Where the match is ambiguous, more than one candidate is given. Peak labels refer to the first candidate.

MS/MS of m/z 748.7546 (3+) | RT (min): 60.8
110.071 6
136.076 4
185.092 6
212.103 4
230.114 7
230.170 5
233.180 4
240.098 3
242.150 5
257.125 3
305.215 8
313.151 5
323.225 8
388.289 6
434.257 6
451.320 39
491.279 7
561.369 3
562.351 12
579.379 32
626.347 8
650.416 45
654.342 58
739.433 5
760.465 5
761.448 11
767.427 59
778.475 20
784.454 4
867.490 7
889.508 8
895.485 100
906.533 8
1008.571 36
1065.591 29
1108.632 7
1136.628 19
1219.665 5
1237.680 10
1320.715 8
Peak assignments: 136.076 -> immonium Y, 212.103 -> int TQ-H2O, 230.114 -> int TQ, 242.150 -> int LQ, 257.125 -> int QQ, 305.215 -> cleaved tag, 434.257 -> b1, 451.320 -> y1, 491.279 -> b2, 561.369 -> y2-H2O, 562.351 -> y2-NH3, 579.379 -> y2, 626.347 -> a3, 650.416 -> y3, 654.342 -> b3, 739.433 -> a4, 760.465 -> y4-H2O, 761.448 -> y4-NH3, 767.427 -> b4, 778.475 -> y4, 867.490 -> a5, 889.508 -> y5-NH3, 895.485 -> b5, 906.533 -> y5, 1008.571 -> b6, 1065.591 -> b7, 1108.632 -> y7, 1136.628 -> b8, 1219.665 -> b9-H2O, 1237.680 -> b9, 1320.715 -> b10-H2O
Proposed sequence: [TMTpro]-EGYLQIGATTQQAQK[TMTpro]
Estimated confidence: confident, 99%
PTMs: a TMTpro tag on the N-terminus and a TMTpro tag on K15 | Formula: C86[13C]14H164N22[15N]4O31 | Monoisotopic mass: 2243.2407 Da | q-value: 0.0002 | Neutral mass: 2243.242 Da | Order not shown by the fragments: none

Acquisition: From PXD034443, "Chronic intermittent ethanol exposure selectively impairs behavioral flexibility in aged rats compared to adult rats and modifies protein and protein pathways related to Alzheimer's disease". Origin (species): Rattus norvegicus. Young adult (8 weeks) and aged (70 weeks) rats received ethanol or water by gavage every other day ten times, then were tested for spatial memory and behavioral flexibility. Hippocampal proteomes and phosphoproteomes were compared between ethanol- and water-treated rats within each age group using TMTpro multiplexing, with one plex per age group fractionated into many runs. Proteolytic enzyme: trypsin. Acquisition instrument: Q Exactive HF.